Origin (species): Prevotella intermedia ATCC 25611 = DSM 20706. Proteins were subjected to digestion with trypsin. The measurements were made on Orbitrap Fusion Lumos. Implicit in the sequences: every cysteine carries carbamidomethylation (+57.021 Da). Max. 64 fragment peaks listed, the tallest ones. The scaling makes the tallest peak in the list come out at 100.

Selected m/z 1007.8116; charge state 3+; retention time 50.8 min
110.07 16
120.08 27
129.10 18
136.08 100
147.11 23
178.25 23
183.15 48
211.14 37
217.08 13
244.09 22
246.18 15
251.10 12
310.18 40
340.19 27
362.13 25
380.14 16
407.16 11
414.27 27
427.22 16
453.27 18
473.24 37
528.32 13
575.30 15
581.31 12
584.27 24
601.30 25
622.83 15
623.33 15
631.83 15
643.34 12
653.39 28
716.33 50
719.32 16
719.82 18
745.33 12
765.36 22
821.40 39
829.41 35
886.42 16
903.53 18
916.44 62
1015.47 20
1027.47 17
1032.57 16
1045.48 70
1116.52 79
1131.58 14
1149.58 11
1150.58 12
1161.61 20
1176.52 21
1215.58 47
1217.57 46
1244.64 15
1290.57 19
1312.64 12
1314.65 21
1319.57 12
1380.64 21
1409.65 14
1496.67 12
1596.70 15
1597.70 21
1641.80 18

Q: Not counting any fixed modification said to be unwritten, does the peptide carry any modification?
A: Nope.

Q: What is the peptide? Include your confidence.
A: {"LPLESILHEETYTDYTAESIDQYYK": "very strong, 99%"}

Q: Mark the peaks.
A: 147.11 -> y(1), 310.18 -> y(2), 473.24 -> y(3), 601.30 -> y(4), 716.33 -> y(5), 829.41 -> y(6), 916.44 -> y(7), 1045.48 -> y(8), 1116.52 -> y(9), 1217.57 -> y(10), 1380.64 -> y(11), 1596.70 -> y(13), 211.14 -> b(2), 453.27 -> b(4), 653.39 -> b(6), 903.53 -> b(8), 1032.57 -> b(9), 1161.61 -> b(10), 581.31 -> b(10)++, 631.83 -> b(11)++, 1641.80 -> b(14), 821.40 -> b(14)++, 129.10 -> y(1)-H2O, 584.27 -> y(4)-NH3, 1027.47 -> y(8)-H2O, 1176.52 -> y(19)-NH3++, 1244.64 -> b(11)-H2O, 622.83 -> b(11)-H2O++, 183.15 -> a(2), 217.08 -> internal-ES, 244.09 -> internal-DQ, 340.19 -> internal-PLE, 362.13 -> internal-YTD-H2O, 380.14 -> internal-YTD, 407.16 -> internal-DQY, 427.22 -> internal-PLES, 110.07 -> H immonium, 136.08 -> Y immonium, 623.33 -> b(11)-H2O++ M+1, 1597.70 -> y(13) M+1

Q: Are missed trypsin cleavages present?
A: The peptide contains none.

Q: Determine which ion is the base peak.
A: The peak at m/z 136.08 belongs to Y immonium, i.e. the immonium ion of tyrosine.

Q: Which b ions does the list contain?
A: b2, b4, b6, b8, b9, b10, b11 and b14.